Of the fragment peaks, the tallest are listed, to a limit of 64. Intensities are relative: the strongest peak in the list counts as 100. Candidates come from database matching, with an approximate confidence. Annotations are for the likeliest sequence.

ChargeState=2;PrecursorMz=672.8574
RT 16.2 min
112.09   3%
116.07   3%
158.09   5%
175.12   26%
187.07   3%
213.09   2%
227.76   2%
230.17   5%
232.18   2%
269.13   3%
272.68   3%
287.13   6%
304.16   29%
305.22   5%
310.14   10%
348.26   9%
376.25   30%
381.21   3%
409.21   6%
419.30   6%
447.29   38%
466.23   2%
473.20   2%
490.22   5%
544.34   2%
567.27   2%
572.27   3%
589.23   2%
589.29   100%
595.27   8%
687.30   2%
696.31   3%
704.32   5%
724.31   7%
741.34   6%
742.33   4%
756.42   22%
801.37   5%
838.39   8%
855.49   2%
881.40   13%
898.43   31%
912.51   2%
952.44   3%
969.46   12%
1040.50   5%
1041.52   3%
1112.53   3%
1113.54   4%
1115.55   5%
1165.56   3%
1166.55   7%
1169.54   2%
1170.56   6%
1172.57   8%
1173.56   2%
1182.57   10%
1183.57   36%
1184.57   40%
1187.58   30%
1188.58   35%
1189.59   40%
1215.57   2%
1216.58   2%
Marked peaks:
175.12  y1+
304.16  y2+
490.22  y4+
589.29  y5+
704.32  y6+
801.37  y7+
898.43  y8+
969.46  y9+
376.25  b1+
447.29  b2+
544.34  b3+
756.42  b5+
855.49  b6+
912.51  b7+
158.09  y1-NH3+
287.13  y2-NH3+
473.20  y4-NH3+
572.27  y5-NH3+
687.30  y6-NH3+
881.40  y8-NH3+
952.44  y9-NH3+
348.26  a1+
419.30  a2+
187.07  GE internal
213.09  PD internal
310.14  PPD internal
409.21  PPDV internal
466.23  PPDVG internal
595.27  PPDVGE internal
112.09  immonium R-NH3
305.22  whole tag
Possible sequences:
* [+304.2071]-AAPPDVGEER	0.99
Mods: a TMTpro tag on the N-terminus
Molecular formula: C51[13C]7H94N14[15N]2O20
Theoretical neutral mass: 1343.7006 Da
Error: -0.3 ppm
Intensity explained: 57%
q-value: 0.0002
Order not shown by the fragments: none

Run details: The sample material stems from Homo sapiens. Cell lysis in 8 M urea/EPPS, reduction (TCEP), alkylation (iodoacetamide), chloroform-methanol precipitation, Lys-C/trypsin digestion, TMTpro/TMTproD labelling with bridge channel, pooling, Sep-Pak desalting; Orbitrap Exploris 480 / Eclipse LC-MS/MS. Sample conditions: material: cells. Digest: trypsin. Note that fragmentation was by HCD.